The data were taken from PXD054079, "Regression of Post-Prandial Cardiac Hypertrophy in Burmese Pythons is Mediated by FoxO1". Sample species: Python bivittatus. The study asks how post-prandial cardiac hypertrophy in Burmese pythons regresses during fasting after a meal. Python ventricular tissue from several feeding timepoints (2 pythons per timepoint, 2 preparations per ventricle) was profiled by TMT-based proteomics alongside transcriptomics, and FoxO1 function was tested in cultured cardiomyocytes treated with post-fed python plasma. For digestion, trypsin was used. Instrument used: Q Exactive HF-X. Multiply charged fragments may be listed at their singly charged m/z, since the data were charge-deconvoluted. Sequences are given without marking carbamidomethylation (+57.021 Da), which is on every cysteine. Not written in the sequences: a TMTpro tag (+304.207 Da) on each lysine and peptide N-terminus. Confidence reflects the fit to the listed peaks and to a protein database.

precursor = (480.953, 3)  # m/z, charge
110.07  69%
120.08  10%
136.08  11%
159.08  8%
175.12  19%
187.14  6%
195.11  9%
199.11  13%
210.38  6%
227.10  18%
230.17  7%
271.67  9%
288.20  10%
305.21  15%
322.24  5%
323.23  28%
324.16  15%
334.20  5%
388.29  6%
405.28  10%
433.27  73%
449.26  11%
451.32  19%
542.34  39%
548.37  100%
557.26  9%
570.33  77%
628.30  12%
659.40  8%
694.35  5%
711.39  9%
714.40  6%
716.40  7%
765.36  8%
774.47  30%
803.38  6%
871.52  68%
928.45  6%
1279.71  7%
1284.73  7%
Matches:
1. QHPPEPK, probability 0.99
Explained intensity: 72%
Cleavages seen: 5 of 6
Species: Python bivittatus
Precursor neutral mass: 1439.837 Da
Residues the ladder does not order: P4-E5
Interpreted peaks: 110.07 -> immonium H, 195.11 -> PP internal, 199.11 -> PE-CO internal, 227.10 -> PE internal, 305.21 -> cleaved tag, 324.16 -> PPE internal, 334.20 -> b3^2, 405.28 -> a1, 433.27 -> b1, 451.32 -> y1, 542.34 -> a2, 548.37 -> y2, 570.33 -> b2, 659.40 -> y3-H2O, 774.47 -> y4, 871.52 -> y5